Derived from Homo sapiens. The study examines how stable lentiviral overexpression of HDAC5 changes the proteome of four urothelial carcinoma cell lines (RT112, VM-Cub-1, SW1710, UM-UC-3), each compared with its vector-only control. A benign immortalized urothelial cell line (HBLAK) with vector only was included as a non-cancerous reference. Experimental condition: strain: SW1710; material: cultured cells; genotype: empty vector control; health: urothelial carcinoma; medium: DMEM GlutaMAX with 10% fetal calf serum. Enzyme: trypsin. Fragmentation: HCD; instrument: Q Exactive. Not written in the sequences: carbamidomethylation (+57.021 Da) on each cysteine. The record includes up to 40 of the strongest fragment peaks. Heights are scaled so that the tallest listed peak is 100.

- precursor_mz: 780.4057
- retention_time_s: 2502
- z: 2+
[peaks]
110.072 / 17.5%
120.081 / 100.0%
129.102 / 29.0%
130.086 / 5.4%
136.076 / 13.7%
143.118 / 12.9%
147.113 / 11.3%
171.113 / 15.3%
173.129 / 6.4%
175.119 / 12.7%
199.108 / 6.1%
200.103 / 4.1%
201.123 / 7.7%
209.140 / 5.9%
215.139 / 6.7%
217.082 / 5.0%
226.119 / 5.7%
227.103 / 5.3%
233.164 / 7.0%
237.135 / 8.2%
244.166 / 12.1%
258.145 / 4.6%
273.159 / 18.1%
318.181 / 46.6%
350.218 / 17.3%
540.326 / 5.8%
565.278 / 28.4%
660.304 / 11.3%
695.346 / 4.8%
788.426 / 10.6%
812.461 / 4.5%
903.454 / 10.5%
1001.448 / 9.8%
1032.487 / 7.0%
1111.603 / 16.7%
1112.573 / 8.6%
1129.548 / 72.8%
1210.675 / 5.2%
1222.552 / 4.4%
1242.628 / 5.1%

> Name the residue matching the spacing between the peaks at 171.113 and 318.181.
Delta = 147.068; match: phenylalanine (F) (residue mass 147.068).

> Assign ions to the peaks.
{"immonium F": 120.08, "y1-H2O": 129.10, "y1-NH3": 130.09, "a2": 143.12, "y1": 147.11, "b2": 171.11, "internal PE-CO": 199.11, "internal PE": 227.10, "y2-H2O": 258.15, "b3": 318.18, "y9++": 565.28, "y6": 788.43, "y7": 903.45, "y8": 1032.49, "y9": 1129.55, "y10": 1242.63}

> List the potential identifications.
GLFLPEDENLREK, almost certain, 99%

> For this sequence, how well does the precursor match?
Calculated m/z 780.4068 implies an error of -1.5 ppm.

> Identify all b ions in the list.
b2 and b3.